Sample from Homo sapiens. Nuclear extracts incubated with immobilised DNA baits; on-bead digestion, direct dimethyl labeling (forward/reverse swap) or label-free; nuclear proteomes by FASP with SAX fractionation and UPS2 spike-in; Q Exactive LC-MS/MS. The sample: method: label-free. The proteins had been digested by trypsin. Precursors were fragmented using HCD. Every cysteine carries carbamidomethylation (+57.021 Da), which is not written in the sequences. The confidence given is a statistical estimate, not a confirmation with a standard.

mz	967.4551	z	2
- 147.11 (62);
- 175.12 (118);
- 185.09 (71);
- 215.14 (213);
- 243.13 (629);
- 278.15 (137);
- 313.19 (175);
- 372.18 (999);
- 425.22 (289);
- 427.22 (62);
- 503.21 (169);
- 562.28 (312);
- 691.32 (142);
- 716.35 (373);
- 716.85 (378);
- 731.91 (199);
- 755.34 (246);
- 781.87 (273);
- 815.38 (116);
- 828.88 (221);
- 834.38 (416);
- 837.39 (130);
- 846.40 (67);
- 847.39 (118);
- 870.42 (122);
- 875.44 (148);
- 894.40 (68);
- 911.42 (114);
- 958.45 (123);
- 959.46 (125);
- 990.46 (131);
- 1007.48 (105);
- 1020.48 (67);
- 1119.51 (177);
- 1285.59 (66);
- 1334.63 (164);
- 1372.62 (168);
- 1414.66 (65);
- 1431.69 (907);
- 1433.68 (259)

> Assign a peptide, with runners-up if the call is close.
LEQ(+0.98)MPSKEDAIEHFMK
Reliability: almost certain, 99%

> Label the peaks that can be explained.
147.11: y1, 185.09: PS internal, 215.14: a2, 243.13: b2, 278.15: y2, 313.19: PSK internal, 372.18: b3, 425.22: y3, 503.21: b4, 562.28: y4, 691.32: y5, 716.35: y12++, 716.85: y12++ isotope, 755.34: b13++, 781.87: y13++, 815.38: b7, 828.88: b14++, 837.39: y14-H2O++, 846.40: y14++, 875.44: y7, 894.40: b15++, 958.45: precursor-H2O++, 990.46: y8, 1119.51: y9, 1334.63: y11, 1372.62: b12, 1414.66: y12-NH3, 1431.69: y12

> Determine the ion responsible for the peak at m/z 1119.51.
The ion y9 accounts for m/z 1119.51: the last 9 residues (EDAIEHFMK), charge 1+.

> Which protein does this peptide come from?
Poly [ADP-ribose] polymerase 1 (PARP1, P09874), residues 601 to 616.

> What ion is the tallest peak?
It is b3 at m/z 372.18: the first 3 residues (LEQ), charge 1+.

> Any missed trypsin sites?
The peptide has 1, after K7.